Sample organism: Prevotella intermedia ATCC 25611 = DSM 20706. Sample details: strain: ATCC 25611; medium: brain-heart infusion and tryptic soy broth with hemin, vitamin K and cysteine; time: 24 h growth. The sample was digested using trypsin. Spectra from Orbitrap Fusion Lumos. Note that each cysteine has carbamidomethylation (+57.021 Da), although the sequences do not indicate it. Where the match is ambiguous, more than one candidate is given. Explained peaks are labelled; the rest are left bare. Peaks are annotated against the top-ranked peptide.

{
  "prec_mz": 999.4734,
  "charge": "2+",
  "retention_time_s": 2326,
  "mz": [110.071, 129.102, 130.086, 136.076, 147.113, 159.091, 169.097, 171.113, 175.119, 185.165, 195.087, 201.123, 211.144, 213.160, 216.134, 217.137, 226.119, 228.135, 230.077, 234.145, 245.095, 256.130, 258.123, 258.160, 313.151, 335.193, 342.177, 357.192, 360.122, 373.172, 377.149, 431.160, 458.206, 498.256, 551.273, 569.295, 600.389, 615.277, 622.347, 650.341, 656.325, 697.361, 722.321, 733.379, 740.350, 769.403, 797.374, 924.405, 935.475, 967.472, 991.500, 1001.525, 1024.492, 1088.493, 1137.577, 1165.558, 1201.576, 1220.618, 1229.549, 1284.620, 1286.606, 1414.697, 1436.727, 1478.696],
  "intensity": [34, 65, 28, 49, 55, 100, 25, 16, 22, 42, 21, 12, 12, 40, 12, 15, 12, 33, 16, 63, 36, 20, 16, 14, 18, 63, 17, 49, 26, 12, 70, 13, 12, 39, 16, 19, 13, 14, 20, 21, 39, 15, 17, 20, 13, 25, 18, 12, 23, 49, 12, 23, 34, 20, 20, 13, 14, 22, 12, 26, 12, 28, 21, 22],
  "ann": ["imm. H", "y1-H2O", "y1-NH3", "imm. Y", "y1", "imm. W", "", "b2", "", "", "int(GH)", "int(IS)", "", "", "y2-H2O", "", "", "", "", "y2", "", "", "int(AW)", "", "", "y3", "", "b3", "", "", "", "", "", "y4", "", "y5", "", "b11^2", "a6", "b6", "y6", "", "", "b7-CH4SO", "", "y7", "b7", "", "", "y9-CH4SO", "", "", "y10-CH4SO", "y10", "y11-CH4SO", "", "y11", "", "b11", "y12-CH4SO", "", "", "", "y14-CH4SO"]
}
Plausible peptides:
#1 VAWVGHM[+15.9949]LGM[+15.9949]DISAYTSK (99%)
Modifications: oxidation on M7 and oxidation on M10
Chemical formula: C88H136N22O27S2
Error: -3.2 ppm
Matched intensity: 59%
Bonds covered: 12 of 17
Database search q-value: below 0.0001
Precursor neutral mass: 1996.932 Da